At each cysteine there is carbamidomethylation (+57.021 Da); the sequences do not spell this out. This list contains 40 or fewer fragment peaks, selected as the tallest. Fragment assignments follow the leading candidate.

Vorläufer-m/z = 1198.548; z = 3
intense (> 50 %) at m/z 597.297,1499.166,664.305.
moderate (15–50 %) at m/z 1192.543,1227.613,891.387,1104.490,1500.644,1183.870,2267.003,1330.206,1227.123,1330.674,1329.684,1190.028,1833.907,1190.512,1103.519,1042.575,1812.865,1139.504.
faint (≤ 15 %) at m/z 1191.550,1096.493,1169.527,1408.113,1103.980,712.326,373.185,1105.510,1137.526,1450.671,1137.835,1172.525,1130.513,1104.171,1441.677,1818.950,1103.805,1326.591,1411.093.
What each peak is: none made
Likeliest peptide: no reliable match

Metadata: Species in the dataset: Homo sapiens and Mus musculus. Proteolytic enzyme: trypsin. Tandem mass spectra were obtained on Q Exactive.